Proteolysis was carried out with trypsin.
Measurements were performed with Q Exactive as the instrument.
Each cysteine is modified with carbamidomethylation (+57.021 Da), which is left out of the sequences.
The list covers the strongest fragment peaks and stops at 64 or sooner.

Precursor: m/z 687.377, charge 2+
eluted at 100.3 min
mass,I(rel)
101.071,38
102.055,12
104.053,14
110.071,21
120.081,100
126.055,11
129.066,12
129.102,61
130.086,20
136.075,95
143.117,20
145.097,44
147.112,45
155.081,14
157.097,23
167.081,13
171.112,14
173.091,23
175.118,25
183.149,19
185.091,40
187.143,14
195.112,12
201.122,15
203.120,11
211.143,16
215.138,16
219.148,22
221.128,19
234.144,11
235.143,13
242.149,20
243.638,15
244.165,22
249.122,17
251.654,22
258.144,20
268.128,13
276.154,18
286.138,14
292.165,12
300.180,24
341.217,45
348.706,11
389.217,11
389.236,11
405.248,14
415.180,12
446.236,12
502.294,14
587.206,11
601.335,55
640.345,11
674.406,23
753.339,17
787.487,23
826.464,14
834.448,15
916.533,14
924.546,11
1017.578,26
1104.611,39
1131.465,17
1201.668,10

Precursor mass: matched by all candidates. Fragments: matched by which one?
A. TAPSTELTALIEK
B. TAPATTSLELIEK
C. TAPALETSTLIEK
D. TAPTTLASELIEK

Best fit: A
Matches among the b and y ions: 11 for A, 7 for B, 7 for C and 8 for D.

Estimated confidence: almost certain, 99%
Fragment assignments:
- y1, 147.112
- y2, 276.154
- y3, 389.236
- y6, 674.406
- y7, 787.487
- y8, 916.533
- y9, 1017.578
- y10, 1104.611
- y11, 1201.668
- y11(2+), 601.335
- b2, 173.091
- y1-H2O, 129.102
- y1-NH3, 130.086
- y2-H2O, 258.144
- b2-H2O, 155.081
- a2, 145.097
- a3, 242.149
- int(PST-H2O), 268.128
- int(PST), 286.138
- int(PSTE), 415.180
- immonium E, 102.055